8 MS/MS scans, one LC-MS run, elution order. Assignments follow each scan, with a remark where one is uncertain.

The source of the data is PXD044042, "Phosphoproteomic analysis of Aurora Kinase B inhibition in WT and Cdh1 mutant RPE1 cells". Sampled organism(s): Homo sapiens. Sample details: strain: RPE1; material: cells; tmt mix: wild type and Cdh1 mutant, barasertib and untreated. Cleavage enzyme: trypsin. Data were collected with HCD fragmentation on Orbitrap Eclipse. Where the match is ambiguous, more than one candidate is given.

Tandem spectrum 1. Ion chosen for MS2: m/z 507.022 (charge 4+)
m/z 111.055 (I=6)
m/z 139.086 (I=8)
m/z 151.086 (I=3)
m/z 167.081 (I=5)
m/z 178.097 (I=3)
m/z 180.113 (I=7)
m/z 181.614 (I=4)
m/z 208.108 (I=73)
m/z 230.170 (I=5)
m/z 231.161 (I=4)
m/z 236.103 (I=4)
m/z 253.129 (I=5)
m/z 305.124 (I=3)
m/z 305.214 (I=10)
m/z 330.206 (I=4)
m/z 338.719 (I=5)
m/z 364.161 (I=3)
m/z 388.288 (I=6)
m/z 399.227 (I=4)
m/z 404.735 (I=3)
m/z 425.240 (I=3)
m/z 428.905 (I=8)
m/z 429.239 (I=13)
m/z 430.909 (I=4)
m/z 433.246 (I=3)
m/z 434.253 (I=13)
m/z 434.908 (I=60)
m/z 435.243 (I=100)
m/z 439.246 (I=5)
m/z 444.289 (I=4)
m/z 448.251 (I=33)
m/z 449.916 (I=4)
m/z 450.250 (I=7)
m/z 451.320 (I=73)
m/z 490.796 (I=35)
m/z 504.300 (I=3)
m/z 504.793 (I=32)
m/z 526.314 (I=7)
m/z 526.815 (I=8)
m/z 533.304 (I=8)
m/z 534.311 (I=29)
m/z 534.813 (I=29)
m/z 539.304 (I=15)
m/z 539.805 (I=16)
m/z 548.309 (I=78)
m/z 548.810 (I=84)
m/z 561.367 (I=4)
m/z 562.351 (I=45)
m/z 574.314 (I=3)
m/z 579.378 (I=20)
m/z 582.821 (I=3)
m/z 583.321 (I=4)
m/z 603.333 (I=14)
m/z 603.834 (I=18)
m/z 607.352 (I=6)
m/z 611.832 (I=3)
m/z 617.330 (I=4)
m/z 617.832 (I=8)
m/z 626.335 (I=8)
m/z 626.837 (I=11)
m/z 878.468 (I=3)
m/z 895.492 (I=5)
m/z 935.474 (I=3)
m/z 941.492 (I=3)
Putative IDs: {"(tmtpro)-RYPSSIS(ph)SSPQK(tmtpro)": 0.55, "(tmtpro)-RYPSSISSS(ph)PQK(tmtpro)": 0.20, "(tmtpro)-RYPSSISS(ph)SPQK(tmtpro)": 0.20}
Protein's organism: Homo sapiens
Fragment annotation (best match):
- 231.161: b1^2+
- 305.214: cleaved tag
- 330.206: y3-NH3^2+
- 338.719: y3^2+
- 404.735: b4^2+
- 439.246: b5-H2O^2+
- 448.251: b5^2+
- 451.320: y1
- 504.793: b6^2+
- 539.304: b7-H3PO4^2+
- 539.805: b7-H3PO4^2+ 13C
- 561.367: y2-H2O
- 562.351: y2-NH3
- 579.378: y2
- 582.821: b8-H3PO4^2+
- 583.321: b8-H3PO4^2+ 13C
- 603.834: y9-H3PO4^2+
- 607.352: b2-NH3
- 626.335: b9-H3PO4^2+
- 626.837: b9-H3PO4^2+ 13C
- 878.468: b5-NH3
- 895.492: b5

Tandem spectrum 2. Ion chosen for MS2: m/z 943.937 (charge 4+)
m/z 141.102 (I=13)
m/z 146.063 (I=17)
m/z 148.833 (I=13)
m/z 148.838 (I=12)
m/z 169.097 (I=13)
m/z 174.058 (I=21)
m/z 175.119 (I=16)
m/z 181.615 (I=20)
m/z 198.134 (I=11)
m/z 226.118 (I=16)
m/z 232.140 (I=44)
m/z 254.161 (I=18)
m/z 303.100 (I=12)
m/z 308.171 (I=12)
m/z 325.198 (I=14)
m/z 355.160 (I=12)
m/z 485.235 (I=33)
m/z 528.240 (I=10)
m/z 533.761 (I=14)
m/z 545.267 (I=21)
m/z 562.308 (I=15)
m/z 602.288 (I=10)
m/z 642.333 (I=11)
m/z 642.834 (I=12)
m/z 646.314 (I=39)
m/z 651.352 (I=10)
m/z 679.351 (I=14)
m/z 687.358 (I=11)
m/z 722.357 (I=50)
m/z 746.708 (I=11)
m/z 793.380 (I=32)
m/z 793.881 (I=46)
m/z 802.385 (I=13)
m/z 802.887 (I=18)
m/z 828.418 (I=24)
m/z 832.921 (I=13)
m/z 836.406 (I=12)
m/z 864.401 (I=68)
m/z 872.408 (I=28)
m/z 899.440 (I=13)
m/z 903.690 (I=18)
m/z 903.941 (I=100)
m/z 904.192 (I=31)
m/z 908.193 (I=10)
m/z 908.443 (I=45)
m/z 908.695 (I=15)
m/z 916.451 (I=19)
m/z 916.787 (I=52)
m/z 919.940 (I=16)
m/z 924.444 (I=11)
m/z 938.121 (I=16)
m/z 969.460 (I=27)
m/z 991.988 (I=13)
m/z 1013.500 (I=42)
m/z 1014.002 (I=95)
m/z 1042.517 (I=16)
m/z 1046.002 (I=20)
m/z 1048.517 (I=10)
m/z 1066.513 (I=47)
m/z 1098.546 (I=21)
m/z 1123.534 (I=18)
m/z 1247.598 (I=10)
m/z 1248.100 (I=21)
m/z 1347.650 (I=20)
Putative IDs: {"(ac)-MEPAPARS(ph)PRPQQDPARPQEPTM(ox)PPPETPSEGR": 0.90}
PTMs: acetylation on the N-terminus, phosphorylation on S8 and oxidation on M23; Share of listed intensity explained: 39%; Protein's organism: Homo sapiens; Residues whose order the peaks leave open: P3-M23, P26-E27, P29-E31
Fragment annotation:
- 146.063: a1
- 174.058: b1
- 175.119: y1
- 232.140: y2
- 303.100: b2
- 325.198: int PAR
- 355.160: int PQE
- 485.235: y9^2+
- 528.240: y5-NH3
- 533.761: y10^2+
- 545.267: y5
- 646.314: y6
- 679.351: int PARPQE
- 722.357: int PRPQQD
- 793.380: b14-H3PO4^2+
- 793.881: b14-H3PO4^2+ 13C
- 864.401: b8-H3PO4
- 872.408: y8
- 969.460: y9
- 1066.513: y10
- 1347.650: y13-CH4SO

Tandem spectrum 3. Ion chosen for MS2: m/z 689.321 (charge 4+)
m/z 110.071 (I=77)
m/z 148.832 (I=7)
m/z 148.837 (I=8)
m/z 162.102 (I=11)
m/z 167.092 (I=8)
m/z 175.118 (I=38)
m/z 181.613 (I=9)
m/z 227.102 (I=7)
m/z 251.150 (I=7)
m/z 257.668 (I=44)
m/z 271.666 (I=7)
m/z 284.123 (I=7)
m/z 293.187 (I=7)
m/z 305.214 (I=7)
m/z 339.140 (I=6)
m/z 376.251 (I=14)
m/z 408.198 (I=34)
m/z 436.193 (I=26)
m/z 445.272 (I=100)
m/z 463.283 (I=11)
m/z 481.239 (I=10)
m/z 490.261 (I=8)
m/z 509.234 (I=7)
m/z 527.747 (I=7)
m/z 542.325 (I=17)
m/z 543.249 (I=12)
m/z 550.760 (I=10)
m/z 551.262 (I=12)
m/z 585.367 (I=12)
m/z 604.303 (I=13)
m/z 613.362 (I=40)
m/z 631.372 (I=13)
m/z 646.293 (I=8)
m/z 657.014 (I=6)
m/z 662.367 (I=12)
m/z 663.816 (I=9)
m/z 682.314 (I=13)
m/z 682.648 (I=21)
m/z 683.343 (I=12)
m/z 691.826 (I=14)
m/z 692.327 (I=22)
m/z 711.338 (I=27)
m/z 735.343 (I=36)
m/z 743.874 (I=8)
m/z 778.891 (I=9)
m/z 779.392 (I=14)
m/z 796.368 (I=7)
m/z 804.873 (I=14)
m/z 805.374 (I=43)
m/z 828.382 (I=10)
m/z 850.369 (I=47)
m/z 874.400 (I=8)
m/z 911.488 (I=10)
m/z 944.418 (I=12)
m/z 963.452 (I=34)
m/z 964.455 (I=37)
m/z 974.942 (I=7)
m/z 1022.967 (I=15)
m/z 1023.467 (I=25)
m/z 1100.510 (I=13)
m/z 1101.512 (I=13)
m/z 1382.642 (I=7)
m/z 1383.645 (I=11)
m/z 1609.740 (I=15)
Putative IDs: {"(tmtpro)-AS(ph)PAPGSGHPEGPGAHLDMNSLDR": 0.99}
PTMs: a TMTpro tag on the N-terminus and phosphorylation on S2; Share of listed intensity explained: 64%; Protein's organism: Homo sapiens; Residues whose order the peaks leave open: P3-A4, P5-H9, P10-E11, G12-A15, S21-D23
Fragment annotation:
- 110.071: H immonium
- 175.118: y1
- 227.102: int PE
- 251.150: int HL
- 284.123: int PEG
- 305.214: cleaved tag
- 339.140: int GSGH
- 376.251: b1
- 436.193: int PGSGH
- 445.272: b2-H3PO4
- 490.261: y4
- 509.234: int PEGPGA
- 542.325: b3-H3PO4
- 543.249: b2
- 550.760: y9^2+
- 551.262: y9^2+ 13C
- 604.303: y5
- 613.362: b4-H3PO4
- 683.343: a4
- 691.826: y13^2+
- 692.327: y13^2+ 13C
- 711.338: b4
- 735.343: y6
- 778.891: b15-H3PO4^2+
- 779.392: b15-H3PO4^2+ 13C
- 804.873: y15^2+
- 850.369: y7
- 911.488: b8-H3PO4
- 963.452: y8
- 964.455: y8 13C
- 1100.510: y9
- 1101.512: y9 13C
- 1382.642: y13
- 1383.645: y13 13C

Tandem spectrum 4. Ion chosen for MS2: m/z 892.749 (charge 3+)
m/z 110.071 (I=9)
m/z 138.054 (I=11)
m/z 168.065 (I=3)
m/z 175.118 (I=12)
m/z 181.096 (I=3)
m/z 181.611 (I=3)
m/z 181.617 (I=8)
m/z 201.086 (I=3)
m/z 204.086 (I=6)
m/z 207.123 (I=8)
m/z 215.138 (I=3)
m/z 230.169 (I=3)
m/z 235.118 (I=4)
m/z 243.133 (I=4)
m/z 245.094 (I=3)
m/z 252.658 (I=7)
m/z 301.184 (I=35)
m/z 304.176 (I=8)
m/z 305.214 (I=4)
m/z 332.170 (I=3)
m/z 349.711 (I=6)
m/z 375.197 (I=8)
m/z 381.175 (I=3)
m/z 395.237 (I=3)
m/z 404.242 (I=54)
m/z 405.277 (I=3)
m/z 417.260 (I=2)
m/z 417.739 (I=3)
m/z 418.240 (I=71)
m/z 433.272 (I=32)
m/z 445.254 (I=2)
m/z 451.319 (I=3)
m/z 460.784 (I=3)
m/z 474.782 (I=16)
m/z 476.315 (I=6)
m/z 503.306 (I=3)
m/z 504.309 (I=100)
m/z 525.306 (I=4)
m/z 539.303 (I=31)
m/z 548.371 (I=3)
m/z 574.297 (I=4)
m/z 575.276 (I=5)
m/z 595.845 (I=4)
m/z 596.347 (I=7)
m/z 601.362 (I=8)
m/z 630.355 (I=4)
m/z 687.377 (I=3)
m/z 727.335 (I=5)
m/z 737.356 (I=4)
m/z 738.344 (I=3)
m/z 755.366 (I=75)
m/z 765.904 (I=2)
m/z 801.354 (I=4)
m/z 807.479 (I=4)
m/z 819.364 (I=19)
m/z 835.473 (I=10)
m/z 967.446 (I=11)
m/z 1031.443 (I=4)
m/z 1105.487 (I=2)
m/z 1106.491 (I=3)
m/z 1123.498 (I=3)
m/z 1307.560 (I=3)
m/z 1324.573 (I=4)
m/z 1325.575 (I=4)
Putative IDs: {"(tmtpro)-QAPPHIELS(ph)NSSPDPM(ox)AEAER": 0.90, "(tmtpro)-QAPPHIELSNSS(ph)PDPM(ox)AEAER": 0.05}
PTMs: a TMTpro tag on the N-terminus, phosphorylation on S9 and oxidation on M16; Share of listed intensity explained: 69%; Protein's organism: Homo sapiens; Residues whose order the peaks leave open: P4-H5, S9-S12, P13-D14, P15-M16, A17-E18, A19-E20
Fragment annotation (best match):
- 110.071: H immonium
- 175.118: y1
- 201.086: int AE
- 207.123: int PH-CO
- 215.138: int IE-CO
- 235.118: int PH
- 243.133: int IE
- 245.094: int PM(ox)
- 305.214: cleaved tag
- 332.170: int PPH
- 375.197: y3
- 405.277: a1
- 418.240: b5^2+
- 433.272: b1
- 445.254: int PPHI
- 474.782: b6^2+
- 476.315: a2
- 504.309: b2
- 539.303: b7^2+
- 574.297: int PPHIE
- 575.276: y5
- 595.845: b8^2+
- 601.362: b3
- 630.355: b9-H3PO4^2+
- 687.377: b10-H3PO4^2+
- 755.366: y7-CH4SO
- 801.354: y7-H2O
- 807.479: a5
- 819.364: y7
- 835.473: b5
- 967.446: y9-CH4SO
- 1031.443: y9

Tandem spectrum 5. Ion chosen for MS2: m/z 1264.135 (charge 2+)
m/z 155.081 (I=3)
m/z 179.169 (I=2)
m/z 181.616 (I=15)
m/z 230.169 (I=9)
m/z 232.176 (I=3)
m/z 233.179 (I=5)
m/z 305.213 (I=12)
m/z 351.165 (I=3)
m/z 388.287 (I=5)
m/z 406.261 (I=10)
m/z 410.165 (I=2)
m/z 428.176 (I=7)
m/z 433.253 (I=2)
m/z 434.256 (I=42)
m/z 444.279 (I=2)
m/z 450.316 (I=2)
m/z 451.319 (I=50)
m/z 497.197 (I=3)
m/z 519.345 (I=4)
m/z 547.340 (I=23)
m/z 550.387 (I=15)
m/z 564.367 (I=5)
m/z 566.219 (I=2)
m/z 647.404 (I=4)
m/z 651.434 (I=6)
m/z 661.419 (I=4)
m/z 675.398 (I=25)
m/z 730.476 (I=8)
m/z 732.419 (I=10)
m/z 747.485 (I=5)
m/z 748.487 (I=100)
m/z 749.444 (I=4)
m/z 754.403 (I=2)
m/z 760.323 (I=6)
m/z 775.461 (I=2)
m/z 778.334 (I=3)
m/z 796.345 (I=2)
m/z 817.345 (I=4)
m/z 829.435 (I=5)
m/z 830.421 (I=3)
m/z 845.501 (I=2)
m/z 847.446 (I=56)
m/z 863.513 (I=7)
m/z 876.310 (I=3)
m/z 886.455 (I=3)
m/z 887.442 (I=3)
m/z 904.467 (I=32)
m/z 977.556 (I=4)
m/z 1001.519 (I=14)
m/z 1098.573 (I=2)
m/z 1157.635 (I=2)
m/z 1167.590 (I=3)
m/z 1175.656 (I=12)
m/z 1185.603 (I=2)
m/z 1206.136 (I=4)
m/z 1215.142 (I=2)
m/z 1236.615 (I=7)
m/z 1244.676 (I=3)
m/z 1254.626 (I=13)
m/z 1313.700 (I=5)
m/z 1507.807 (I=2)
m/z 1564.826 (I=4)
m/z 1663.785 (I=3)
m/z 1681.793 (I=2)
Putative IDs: {"(tmtpro)-ELQGDGPPSS(ph)PTNDPTVK(tmtpro)": 0.98}
PTMs: a TMTpro tag on the N-terminus, phosphorylation on S10 and a TMTpro tag on K18; Share of listed intensity explained: 81%; Protein's organism: Homo sapiens; Residues whose order the peaks leave open: P11-T12
Fragment annotation:
- 155.081: int GP
- 305.213: cleaved tag
- 406.261: a1
- 428.176: int PTND
- 434.256: b1
- 451.319: y1
- 519.345: a2
- 547.340: b2
- 550.387: y2
- 647.404: a3
- 651.434: y3
- 675.398: b3
- 730.476: y4-H2O
- 732.419: b4
- 748.487: y4
- 829.435: b5-H2O
- 830.421: b5-NH3
- 845.501: y5-H2O
- 847.446: b5
- 863.513: y5
- 886.455: b6-H2O
- 887.442: b6-NH3
- 904.467: b6
- 977.556: y6
- 1001.519: b7
- 1098.573: b8
- 1157.635: y8-H2O
- 1167.590: b9-H2O
- 1175.656: y8
- 1185.603: b9
- 1215.142: precursor-H3PO4^2+
- 1244.676: y9-H3PO4
- 1254.626: b10-H3PO4
- 1663.785: y13-NH3
- 1681.793: b14-H3PO4

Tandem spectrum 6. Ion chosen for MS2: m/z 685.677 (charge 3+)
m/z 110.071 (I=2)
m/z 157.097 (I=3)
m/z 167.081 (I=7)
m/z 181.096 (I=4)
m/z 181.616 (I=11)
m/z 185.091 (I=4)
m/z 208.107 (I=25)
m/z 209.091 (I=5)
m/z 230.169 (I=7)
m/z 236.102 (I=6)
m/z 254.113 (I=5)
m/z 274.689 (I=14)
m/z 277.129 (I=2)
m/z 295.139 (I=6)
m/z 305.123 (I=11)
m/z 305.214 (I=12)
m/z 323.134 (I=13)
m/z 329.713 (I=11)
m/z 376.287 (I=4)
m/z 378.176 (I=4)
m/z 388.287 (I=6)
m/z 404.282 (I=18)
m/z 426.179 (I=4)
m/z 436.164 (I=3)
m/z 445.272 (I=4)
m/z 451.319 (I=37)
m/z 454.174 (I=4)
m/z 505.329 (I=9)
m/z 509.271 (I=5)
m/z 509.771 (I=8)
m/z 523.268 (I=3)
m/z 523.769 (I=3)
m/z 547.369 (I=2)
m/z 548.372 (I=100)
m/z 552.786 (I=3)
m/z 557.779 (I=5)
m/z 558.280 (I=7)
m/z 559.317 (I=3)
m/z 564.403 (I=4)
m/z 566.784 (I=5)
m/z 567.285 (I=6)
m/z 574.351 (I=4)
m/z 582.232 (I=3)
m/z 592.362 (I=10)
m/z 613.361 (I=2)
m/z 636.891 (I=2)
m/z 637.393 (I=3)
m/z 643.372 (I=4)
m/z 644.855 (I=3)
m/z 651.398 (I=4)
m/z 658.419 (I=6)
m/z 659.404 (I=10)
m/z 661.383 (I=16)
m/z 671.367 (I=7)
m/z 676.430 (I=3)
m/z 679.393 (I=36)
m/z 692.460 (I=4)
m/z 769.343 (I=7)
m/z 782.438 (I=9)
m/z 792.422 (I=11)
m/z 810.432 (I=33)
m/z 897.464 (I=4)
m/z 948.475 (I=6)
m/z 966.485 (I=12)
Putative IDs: {"(tmtpro)-VTSSMSS(ph)PSMQPK(tmtpro)": 0.90, "(tmtpro)-VTSSMSSPS(ph)MQPK(tmtpro)": 0.10}
PTMs: a TMTpro tag on the N-terminus, phosphorylation on S7 and a TMTpro tag on K13; Share of listed intensity explained: 61%; Protein's organism: Homo sapiens; Residues whose order the peaks leave open: S7-M10
Fragment annotation (best match):
- 157.097: int PS-CO
- 167.081: int PS-H2O
- 185.091: int PS
- 274.689: y2^2+
- 305.214: cleaved tag
- 376.287: a1
- 404.282: b1
- 451.319: y1
- 505.329: b2
- 548.372: y2
- 574.351: b3-H2O
- 592.362: b3
- 651.398: a4
- 658.419: y3-H2O
- 659.404: y3-NH3
- 661.383: b4-H2O
- 676.430: y3
- 679.393: b4
- 782.438: a5
- 792.422: b5-H2O
- 810.432: b5
- 897.464: b6
- 966.485: b7-H3PO4

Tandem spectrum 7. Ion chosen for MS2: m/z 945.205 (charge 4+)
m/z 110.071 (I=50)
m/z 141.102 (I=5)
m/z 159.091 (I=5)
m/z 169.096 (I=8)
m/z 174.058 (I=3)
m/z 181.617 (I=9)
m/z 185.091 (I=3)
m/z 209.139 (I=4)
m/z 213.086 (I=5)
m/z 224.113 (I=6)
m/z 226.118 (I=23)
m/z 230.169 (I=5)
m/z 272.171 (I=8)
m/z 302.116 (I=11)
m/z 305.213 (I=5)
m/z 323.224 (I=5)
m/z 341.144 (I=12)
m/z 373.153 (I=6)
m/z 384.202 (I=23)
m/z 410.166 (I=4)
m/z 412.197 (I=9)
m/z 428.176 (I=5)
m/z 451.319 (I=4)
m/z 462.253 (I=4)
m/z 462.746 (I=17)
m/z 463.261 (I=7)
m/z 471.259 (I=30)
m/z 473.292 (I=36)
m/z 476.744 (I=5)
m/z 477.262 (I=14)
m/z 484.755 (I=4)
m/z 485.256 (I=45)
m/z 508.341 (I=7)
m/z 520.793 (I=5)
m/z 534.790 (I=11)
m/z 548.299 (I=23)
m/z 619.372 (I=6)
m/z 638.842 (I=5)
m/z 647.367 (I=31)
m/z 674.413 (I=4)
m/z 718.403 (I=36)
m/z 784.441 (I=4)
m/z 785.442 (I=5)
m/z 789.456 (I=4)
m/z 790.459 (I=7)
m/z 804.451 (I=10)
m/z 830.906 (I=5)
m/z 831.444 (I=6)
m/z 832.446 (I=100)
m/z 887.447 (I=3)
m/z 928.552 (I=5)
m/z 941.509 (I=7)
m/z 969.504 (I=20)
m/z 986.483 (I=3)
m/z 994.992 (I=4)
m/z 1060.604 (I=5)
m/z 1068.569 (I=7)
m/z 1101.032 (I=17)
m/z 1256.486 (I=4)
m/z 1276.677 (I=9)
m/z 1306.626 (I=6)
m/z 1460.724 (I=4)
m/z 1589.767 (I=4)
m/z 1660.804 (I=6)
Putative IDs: {"(tmtpro)-GDAVANHVPAGWPDQSLAES(ph)DSEDPSGK(tmtpro)PR": 0.99}
PTMs: a TMTpro tag on the N-terminus, phosphorylation on S20 and a TMTpro tag on K28; Share of listed intensity explained: 75%; Protein's organism: Homo sapiens; Residues whose order the peaks leave open: G1-D2, P9-D21, S22-E23, P25-K28, P29-R30
Fragment annotation:
- 110.071: H immonium
- 141.102: int PA-CO
- 159.091: W immonium
- 169.096: int PA
- 185.091: int PS
- 213.086: int PD
- 226.118: int PAG
- 272.171: y2
- 305.213: cleaved tag
- 341.144: int PDQ
- 412.197: int PAGW
- 428.176: int PDQS
- 473.292: y6^2+
- 476.744: b7-NH3^2+
- 477.262: b2
- 485.256: b7^2+
- 534.790: b8^2+
- 548.299: b3
- 619.372: a4
- 638.842: y9^2+
- 647.367: b4
- 674.413: int PSGK(tmtpro)
- 718.403: b5
- 804.451: a6
- 830.906: y13-H3PO4^2+
- 832.446: b6
- 887.447: y14-H3PO4^2+
- 928.552: y6-NH3
- 941.509: a7
- 969.504: b7
- 994.992: y16-H3PO4^2+
- 1060.604: y7
- 1068.569: b8
- 1101.032: y18-H3PO4^2+
- 1276.677: y9
- 1306.626: y22-H3PO4^2+
- 1460.724: y11-H3PO4
- 1589.767: y12-H3PO4
- 1660.804: y13-H3PO4

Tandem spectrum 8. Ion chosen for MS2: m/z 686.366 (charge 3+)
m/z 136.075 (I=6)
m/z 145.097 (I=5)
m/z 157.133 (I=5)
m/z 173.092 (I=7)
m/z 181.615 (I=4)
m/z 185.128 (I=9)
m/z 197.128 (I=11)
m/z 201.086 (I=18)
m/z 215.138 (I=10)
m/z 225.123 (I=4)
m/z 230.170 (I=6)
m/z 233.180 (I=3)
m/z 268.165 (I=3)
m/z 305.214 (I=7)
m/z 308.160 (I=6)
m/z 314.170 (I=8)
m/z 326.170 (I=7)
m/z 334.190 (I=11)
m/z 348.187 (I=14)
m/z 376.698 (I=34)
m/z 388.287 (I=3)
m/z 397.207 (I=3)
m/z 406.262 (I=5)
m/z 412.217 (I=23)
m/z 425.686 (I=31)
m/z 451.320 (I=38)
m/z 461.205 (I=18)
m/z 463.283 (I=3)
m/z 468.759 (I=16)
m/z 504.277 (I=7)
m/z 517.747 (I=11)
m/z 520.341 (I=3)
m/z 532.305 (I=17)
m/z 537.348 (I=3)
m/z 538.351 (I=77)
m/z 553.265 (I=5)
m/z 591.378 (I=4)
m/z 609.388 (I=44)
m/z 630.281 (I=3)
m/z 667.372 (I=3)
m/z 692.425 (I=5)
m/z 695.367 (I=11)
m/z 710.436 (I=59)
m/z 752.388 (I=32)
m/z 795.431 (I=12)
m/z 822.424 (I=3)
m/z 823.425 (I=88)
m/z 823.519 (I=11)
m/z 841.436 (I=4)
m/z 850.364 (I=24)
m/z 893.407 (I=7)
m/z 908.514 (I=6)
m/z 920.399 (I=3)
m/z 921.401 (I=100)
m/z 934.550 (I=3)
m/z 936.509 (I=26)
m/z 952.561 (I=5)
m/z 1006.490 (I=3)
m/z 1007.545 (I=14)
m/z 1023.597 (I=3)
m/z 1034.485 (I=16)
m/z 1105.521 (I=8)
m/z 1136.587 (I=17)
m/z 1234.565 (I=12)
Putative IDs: {"(tmtpro)-TGS(ph)YGALAEITASK(tmtpro)": 0.99}
PTMs: a TMTpro tag on the N-terminus, phosphorylation on S3 and a TMTpro tag on K14; Share of listed intensity explained: 75%; Protein's organism: Homo sapiens; Residues whose order the peaks leave open: Y4-G5
Fragment annotation:
- 136.075: Y immonium
- 145.097: int TA-CO
- 157.133: int AL-CO
- 173.092: int TA
- 185.128: int AL
- 197.128: int IT-H2O
- 201.086: int AE
- 215.138: int IT
- 305.214: cleaved tag
- 314.170: int LAE
- 406.262: b1
- 451.320: y1
- 463.283: b2
- 520.341: y2-H2O
- 532.305: b3-H3PO4
- 538.351: y2
- 591.378: y3-H2O
- 609.388: y3
- 630.281: b3
- 692.425: y4-H2O
- 695.367: b4-H3PO4
- 710.436: y4
- 752.388: b5-H3PO4
- 823.425: b6-H3PO4
- 823.519: y5
- 850.364: b5
- 893.407: a6
- 921.401: b6
- 934.550: y6-H2O
- 936.509: b7-H3PO4
- 952.561: y6
- 1006.490: a7
- 1007.545: b8-H3PO4
- 1023.597: y7
- 1034.485: b7
- 1105.521: b8
- 1136.587: b9-H3PO4
- 1234.565: b9